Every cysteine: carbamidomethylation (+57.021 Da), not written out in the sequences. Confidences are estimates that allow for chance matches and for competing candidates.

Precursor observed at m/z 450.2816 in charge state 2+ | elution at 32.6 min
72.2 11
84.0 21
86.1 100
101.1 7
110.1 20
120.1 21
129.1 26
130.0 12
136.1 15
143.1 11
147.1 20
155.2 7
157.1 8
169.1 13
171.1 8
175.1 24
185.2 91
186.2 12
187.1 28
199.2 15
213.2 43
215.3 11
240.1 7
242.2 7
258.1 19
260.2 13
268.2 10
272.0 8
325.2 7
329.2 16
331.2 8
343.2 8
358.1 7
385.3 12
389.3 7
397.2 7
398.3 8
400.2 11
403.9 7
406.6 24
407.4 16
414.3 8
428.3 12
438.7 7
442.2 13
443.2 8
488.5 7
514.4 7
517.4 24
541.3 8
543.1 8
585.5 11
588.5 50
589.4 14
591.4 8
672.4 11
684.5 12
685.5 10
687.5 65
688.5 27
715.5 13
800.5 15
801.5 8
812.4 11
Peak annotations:
imm. L/I	86.1
y1-H2O	129.1
y1	147.1
a2	185.2
b2	213.2
y2-H2O	242.2
y2	260.2
y3	331.2
y5	517.4
a6	541.3
y6	588.5
y6 13C	589.4
y7	687.5
y7 13C	688.5
y8	800.5
y8 13C	801.5
Best match: VLVAGEALK
Match probability: 99%
Theoretical neutral mass: 898.5488 Da; Source protein: Trichohyalin (TGME49_225200, S8EXC3); Location: 1061-1069; Organism: Toxoplasma gondii; Measured neutral mass: 898.549 Da; Order not fixed by the main ion series: G5-E6

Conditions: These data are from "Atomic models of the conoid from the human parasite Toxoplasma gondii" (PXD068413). The sample analysed here came from Toxoplasma gondii. Digestion protease: trypsin. Instrument for these spectra: Orbitrap Eclipse. Fragment tolerance: 0.5 m/z.